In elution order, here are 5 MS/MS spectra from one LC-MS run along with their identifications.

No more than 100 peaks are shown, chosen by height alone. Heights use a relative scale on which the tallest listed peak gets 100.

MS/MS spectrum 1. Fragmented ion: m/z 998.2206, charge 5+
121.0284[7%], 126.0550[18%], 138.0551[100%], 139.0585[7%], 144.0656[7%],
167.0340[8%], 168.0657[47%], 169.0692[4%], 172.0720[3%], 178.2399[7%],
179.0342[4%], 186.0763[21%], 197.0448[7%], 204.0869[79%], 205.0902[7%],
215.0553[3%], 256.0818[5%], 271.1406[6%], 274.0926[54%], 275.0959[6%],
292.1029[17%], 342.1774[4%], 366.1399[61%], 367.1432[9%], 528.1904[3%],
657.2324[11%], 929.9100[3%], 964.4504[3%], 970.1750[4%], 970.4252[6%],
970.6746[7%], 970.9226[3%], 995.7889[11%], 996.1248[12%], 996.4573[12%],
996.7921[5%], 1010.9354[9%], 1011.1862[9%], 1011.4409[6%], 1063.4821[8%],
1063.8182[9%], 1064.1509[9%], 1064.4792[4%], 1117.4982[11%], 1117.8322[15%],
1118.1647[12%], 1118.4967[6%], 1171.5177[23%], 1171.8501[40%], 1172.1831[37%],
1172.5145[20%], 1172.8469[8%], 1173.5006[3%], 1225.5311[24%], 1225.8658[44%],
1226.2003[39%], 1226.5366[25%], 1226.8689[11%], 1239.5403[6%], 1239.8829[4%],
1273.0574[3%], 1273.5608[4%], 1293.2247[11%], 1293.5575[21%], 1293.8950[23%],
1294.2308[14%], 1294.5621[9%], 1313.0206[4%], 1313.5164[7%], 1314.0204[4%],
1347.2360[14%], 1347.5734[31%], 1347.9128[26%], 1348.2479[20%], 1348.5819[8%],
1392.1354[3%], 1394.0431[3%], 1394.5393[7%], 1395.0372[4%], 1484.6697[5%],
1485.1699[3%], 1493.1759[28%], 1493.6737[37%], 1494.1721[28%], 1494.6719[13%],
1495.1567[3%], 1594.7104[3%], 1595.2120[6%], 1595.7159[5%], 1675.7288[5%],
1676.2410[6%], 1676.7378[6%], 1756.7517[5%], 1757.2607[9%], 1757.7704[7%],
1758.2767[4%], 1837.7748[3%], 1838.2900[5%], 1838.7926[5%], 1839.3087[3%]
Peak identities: b2+ +GN 172.0720, b3+ +V 271.1406, b4+ +A 342.1774, oxonium HexNAc fragment 138.0551, oxonium HexNAc fragment 144.0656, oxonium HexNAc-2H2O 168.0657, oxonium HexNAc-H2O 186.0763, oxonium HexNAc 204.0869, oxonium NeuAc-H2O 274.0926, oxonium NeuAc 292.1029, oxonium HexHexNAc 366.1399, oxonium Hex2HexNAc 528.1904, oxonium HexHexNAcNeuAc 657.2324, Y1+++ 995.7889, Y2+++ 1063.4821, oxonium HexNAc fragment iso1 139.0585, oxonium HexNAc-2H2O iso1 169.0692, oxonium HexNAc iso1 205.0902, oxonium NeuAc-H2O iso1 275.0959, oxonium HexHexNAc iso1 367.1432, Y1+++ iso1 996.1248, Y1+++ iso2 996.4573, Y1+++ iso3 996.7921, Y2+++ iso1 1063.8182, Y2+++ iso2 1064.1509, Y2+++ iso3 1064.4792
Peptide matches:
1) GNVAVTVSGHTC[+57.0215]QHWSAQTPHTHN[+2204.7724]R	90%
Precursor mass error: +0.8 ppm
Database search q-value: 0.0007

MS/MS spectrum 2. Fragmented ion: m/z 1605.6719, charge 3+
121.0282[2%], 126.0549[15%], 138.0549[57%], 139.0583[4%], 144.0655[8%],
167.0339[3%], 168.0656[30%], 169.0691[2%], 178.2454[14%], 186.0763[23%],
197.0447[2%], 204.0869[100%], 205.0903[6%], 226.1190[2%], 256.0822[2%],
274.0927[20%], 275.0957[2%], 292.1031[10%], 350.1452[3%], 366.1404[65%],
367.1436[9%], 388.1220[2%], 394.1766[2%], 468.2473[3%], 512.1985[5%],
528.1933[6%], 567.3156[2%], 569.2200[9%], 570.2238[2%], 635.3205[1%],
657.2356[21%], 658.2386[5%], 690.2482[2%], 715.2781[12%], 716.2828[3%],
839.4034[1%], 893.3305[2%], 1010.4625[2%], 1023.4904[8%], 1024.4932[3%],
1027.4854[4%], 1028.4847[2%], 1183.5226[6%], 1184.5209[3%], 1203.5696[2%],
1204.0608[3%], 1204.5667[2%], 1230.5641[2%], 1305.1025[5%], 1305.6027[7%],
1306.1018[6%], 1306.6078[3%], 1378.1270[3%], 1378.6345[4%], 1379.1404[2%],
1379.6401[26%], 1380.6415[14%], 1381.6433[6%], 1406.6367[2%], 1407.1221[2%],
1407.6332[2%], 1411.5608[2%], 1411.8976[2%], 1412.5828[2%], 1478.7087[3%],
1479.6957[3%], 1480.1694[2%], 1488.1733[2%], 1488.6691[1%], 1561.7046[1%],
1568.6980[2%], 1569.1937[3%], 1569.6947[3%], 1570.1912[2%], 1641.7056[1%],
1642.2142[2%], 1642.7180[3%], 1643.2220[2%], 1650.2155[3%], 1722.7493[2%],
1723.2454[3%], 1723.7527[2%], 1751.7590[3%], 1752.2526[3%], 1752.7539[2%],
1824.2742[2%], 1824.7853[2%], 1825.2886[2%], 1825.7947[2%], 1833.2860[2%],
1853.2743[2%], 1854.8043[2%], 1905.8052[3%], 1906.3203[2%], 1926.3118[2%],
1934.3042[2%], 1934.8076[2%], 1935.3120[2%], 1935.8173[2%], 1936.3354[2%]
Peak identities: y3+ +SC[+57.0215]K 394.1766, y5+ +QL 635.3205, y7+ +GF 839.4034, y9+ +PS 1023.4904, y10+ +C[+57.0215] 1183.5226, y12+ +PV 1379.6401, y13+ +V 1478.7087, b9+ 1027.4854, b9-NH3+ 1010.4625, oxonium HexNAc fragment 138.0549, oxonium HexNAc fragment 144.0655, oxonium HexNAc-2H2O 168.0656, oxonium HexNAc-H2O 186.0763, oxonium HexNAc 204.0869, oxonium NeuAc-H2O 274.0927, oxonium NeuAc 292.1031, oxonium HexHexNAc 366.1404, oxonium HexHexNAcFuc 512.1985, oxonium Hex2HexNAc 528.1933, oxonium HexHexNAcNeuAc 657.2356, Y0++ 1203.5696, Y1++ 1305.1025, Y1+Fuc++ 1378.1270, Y2++ 1406.6367, Y4++ 1568.6980, internal PQ 226.1190, internal PQLE 468.2473, internal PQLEV 567.3156, oxonium HexNAc fragment iso1 139.0583, oxonium HexNAc-2H2O iso1 169.0691, oxonium HexNAc iso1 205.0903, oxonium NeuAc-H2O iso1 275.0957, oxonium HexHexNAc iso1 367.1436, oxonium HexHexNAcNeuAc iso1 658.2386, y9+ iso1 1024.4932, b9+ iso1 1028.4847, y10+ iso1 1184.5209, Y0++ iso1 1204.0608, Y0++ iso2 1204.5667, Y1++ iso1 1305.6027, Y1++ iso2 1306.1018, Y1++ iso3 1306.6078, Y1+Fuc++ iso1 1378.6345, Y1+Fuc++ iso2 1379.1404, y12+ iso1 1380.6415, y12+ iso2 1381.6433, Y4++ iso1 1569.1937, Y4++ iso2 1569.6947, Y4++ iso3 1570.1912
Peptide matches:
1) NVSC[+57.0215]PQLEVPVC[+57.0215]PSGFQLSC[+57.0215]K plus an N-glycan near 2409 Da; its composition is open	90%

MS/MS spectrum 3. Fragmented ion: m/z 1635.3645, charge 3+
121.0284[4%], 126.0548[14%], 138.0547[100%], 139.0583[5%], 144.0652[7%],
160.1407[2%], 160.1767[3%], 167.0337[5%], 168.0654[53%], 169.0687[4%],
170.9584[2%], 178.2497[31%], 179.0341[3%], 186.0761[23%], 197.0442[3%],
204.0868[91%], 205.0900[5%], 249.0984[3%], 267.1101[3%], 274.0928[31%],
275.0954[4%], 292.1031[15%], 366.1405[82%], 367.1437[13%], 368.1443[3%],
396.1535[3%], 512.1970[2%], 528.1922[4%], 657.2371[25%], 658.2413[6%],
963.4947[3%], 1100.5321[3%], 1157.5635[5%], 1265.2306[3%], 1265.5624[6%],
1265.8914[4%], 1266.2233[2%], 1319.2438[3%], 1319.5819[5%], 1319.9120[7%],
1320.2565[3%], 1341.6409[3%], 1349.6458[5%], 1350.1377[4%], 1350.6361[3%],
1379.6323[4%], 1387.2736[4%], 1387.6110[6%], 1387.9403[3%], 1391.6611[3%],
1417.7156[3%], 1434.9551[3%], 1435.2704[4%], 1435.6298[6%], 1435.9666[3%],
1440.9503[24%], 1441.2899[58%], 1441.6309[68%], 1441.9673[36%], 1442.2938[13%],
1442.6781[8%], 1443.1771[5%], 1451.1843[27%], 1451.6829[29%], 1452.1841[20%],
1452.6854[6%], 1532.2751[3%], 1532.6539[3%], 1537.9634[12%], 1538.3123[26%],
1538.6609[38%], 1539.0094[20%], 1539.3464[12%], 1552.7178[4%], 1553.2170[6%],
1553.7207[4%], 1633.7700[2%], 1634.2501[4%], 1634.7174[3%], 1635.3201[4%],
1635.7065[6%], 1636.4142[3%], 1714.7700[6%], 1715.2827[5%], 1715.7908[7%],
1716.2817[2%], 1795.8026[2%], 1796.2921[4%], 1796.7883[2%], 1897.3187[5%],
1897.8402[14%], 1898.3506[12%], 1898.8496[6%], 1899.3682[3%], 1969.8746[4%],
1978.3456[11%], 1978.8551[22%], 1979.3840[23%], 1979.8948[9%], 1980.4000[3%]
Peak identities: y8+ 963.4947, y9+ +H 1100.5321, y10+ +G 1157.5635, y12+ +FL 1417.7156, b2+ +EH 267.1101, b3+ +E 396.1535, b2-H2O+ 249.0984, oxonium HexNAc fragment 138.0547, oxonium HexNAc fragment 144.0652, oxonium HexNAc-2H2O 168.0654, oxonium HexNAc-H2O 186.0761, oxonium HexNAc 204.0868, oxonium NeuAc-H2O 274.0928, oxonium NeuAc 292.1031, oxonium HexHexNAc 366.1405, oxonium HexHexNAcFuc 512.1970, oxonium Hex2HexNAc 528.1922, oxonium HexHexNAcNeuAc 657.2371, Y0++ 1349.6458, Y1++ 1451.1843, Y2++ 1552.7178, Y4++ 1714.7700, Y5++ 1795.8026, oxonium HexNAc fragment iso1 139.0583, oxonium HexNAc-2H2O iso1 169.0687, oxonium HexNAc iso1 205.0900, oxonium NeuAc-H2O iso1 275.0954, oxonium HexHexNAc iso1 367.1437, oxonium HexHexNAc iso2 368.1443, oxonium HexHexNAcNeuAc iso1 658.2413, Y0++ iso1 1350.1377, Y0++ iso2 1350.6361, Y1++ iso1 1451.6829, Y1++ iso2 1452.1841, Y1++ iso3 1452.6854, Y2++ iso1 1553.2170, Y2++ iso2 1553.7207, Y4++ iso1 1715.2827, Y4++ iso2 1715.7908, Y4++ iso3 1716.2817, Y5++ iso1 1796.2921, Y5++ iso2 1796.7883
Peptide matches:
1) EHEAQSNASLDVFLGHTNVEELMK with an N-glycan of about 2206 Da, composition not settled	90%

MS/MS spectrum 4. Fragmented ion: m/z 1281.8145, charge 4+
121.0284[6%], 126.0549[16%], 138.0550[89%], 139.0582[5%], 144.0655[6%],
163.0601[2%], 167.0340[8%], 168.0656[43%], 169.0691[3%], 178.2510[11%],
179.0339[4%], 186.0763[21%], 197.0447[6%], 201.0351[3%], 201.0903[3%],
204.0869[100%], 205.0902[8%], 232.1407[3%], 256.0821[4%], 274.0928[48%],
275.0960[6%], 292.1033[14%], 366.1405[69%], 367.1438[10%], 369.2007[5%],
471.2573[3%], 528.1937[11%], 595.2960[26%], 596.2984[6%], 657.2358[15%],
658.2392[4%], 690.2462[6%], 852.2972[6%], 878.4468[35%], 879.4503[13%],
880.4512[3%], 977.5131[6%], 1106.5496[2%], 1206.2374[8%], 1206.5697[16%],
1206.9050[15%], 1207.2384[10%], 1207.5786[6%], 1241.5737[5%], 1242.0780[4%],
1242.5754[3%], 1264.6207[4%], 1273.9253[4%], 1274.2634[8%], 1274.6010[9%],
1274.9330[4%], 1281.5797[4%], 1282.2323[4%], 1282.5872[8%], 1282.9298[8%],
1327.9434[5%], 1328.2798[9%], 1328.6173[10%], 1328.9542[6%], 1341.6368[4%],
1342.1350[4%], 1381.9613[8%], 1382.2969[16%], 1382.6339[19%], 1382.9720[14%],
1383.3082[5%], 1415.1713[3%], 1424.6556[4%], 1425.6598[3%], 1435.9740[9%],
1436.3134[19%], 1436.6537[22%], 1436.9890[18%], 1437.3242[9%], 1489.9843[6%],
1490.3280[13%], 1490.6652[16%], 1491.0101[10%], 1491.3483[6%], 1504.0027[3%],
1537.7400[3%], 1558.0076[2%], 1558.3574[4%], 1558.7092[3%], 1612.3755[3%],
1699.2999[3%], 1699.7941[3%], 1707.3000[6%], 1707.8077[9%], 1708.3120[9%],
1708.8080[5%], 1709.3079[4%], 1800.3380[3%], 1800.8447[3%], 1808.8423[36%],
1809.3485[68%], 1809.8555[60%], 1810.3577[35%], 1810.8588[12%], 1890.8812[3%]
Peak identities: y2+ +GR 232.1407, y3+ +H 369.2007, y5+ +PE 595.2960, y8+ +PSV 878.4468, y9+ +V 977.5131, y10+ +E 1106.5496, y12+ +GT 1264.6207, y13+ +C[+57.0215] 1424.6556, y14+ +L 1537.7400, y23++ 1241.5737, y25++ +TV 1341.6368, y26++ +F 1415.1713, b5+ 471.2573, oxonium HexNAc fragment 138.0550, oxonium HexNAc fragment 144.0655, oxonium HexNAc-2H2O 168.0656, oxonium HexNAc-H2O 186.0763, oxonium HexNAc 204.0869, oxonium NeuAc-H2O 274.0928, oxonium NeuAc 292.1033, oxonium HexHexNAc 366.1405, oxonium Hex2HexNAc 528.1937, oxonium HexHexNAcNeuAc 657.2358, Y1+++ 1206.2374, Y2+++ 1273.9253, Y3+++ 1327.9434, Y4+++ 1381.9613, Y5+++ 1435.9740, Y0++ 1707.3000, Y1++ 1808.8423, oxonium HexNAc fragment iso1 139.0582, oxonium HexNAc-2H2O iso1 169.0691, oxonium HexNAc iso1 205.0902, oxonium NeuAc-H2O iso1 275.0960, oxonium HexHexNAc iso1 367.1438, y5+ iso1 596.2984, oxonium HexHexNAcNeuAc iso1 658.2392, y8+ iso1 879.4503, y8+ iso2 880.4512, Y1+++ iso1 1206.5697, Y1+++ iso2 1206.9050, Y1+++ iso3 1207.2384, y23++ iso1 1242.0780, y23++ iso2 1242.5754, Y2+++ iso1 1274.2634, Y2+++ iso2 1274.6010, Y2+++ iso3 1274.9330, Y3+++ iso1 1328.2798, Y3+++ iso2 1328.6173, Y3+++ iso3 1328.9542, y25++ iso1 1342.1350, Y4+++ iso1 1382.2969, Y4+++ iso2 1382.6339, Y4+++ iso3 1382.9720, y13+ iso1 1425.6598, Y5+++ iso1 1436.3134, Y5+++ iso2 1436.6537, Y5+++ iso3 1436.9890, Y0++ iso1 1707.8077, Y0++ iso2 1708.3120, Y0++ iso3 1708.8080, Y1++ iso1 1809.3485, Y1++ iso2 1809.8555, Y1++ iso3 1810.3577
Peptide matches:
1) SLGNVNFTVSAEALESQELC[+57.0215]GTEVPSVPEHGR carrying about 1711 Da of N-glycan of unsettled composition	90%

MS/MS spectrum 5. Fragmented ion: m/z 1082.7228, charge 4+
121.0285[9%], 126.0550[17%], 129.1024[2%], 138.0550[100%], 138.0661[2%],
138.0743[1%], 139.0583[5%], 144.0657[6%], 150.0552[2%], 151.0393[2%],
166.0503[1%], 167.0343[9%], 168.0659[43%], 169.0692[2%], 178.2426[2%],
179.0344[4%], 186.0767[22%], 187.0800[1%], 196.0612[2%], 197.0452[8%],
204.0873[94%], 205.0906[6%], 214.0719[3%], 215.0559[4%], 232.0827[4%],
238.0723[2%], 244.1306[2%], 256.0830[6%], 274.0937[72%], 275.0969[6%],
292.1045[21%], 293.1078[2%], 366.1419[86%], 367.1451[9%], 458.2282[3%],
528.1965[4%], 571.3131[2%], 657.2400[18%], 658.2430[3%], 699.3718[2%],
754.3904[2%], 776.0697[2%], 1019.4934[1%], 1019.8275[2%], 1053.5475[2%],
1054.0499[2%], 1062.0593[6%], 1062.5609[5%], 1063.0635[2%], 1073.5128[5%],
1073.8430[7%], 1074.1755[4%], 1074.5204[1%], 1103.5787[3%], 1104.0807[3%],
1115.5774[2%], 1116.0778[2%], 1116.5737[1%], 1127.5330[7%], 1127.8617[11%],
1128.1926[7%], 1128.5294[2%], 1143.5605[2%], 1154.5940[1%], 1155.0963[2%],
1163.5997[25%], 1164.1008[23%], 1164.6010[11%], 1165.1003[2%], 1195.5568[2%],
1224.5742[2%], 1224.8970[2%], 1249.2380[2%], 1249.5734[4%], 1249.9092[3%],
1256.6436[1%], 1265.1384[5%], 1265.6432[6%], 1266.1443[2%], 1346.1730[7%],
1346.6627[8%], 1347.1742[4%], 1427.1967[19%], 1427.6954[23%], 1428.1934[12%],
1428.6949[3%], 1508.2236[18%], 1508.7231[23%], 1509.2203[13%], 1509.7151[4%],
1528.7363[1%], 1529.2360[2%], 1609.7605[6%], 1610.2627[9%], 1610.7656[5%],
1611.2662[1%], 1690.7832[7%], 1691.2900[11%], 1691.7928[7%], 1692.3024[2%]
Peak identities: y6+ 754.3904, b4+ 458.2282, b5+ +L 571.3131, b6+ +Q 699.3718, b10+ 1143.5605, b11+ +I 1256.6436, y1-H2O+ 129.1024, y2-NH3+ 244.1306, oxonium HexNAc fragment 138.0550, oxonium HexNAc fragment 144.0657, oxonium HexNAc-2H2O 168.0659, oxonium HexNAc-H2O 186.0767, oxonium HexNAc 204.0873, oxonium NeuAc-H2O 274.0937, oxonium NeuAc 292.1045, oxonium HexHexNAc 366.1419, oxonium Hex2HexNAc 528.1965, oxonium HexHexNAcNeuAc 657.2400, Y1+++ 776.0697, Y0++ 1062.0593, Y1++ 1163.5997, Y2++ 1265.1384, Y3++ 1346.1730, Y4++ 1427.1967, Y5++ 1508.2236, oxonium HexNAc fragment iso1 139.0583, oxonium HexNAc-2H2O iso1 169.0692, oxonium HexNAc-H2O iso1 187.0800, oxonium HexNAc iso1 205.0906, oxonium NeuAc-H2O iso1 275.0969, oxonium NeuAc iso1 293.1078, oxonium HexHexNAc iso1 367.1451, oxonium HexHexNAcNeuAc iso1 658.2430, Y0++ iso1 1062.5609, Y0++ iso2 1063.0635, Y1++ iso1 1164.1008, Y1++ iso2 1164.6010, Y1++ iso3 1165.1003, Y2++ iso1 1265.6432, Y2++ iso2 1266.1443, Y4++ iso1 1427.6954, Y4++ iso2 1428.1934, Y4++ iso3 1428.6949, Y5++ iso1 1508.7231, Y5++ iso2 1509.2203, Y5++ iso3 1509.7151
Peptide matches:
1) VDKDLQSLEDILHQVEN[+2204.7724]K	90%
Precursor mass error: -0.2 ppm
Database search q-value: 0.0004

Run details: Source species: Homo sapiens. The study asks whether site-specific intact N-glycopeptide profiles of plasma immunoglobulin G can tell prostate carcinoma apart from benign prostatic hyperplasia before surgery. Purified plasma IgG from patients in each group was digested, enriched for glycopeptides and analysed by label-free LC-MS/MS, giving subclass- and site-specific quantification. Sample conditions: material: blood plasma, purified IgG; clinical group: prostate carcinoma; extract: HILIC N-glycopeptide enrichment. Digestion of the proteins employed trypsin. These are HCD spectra acquired on Orbitrap Fusion Lumos.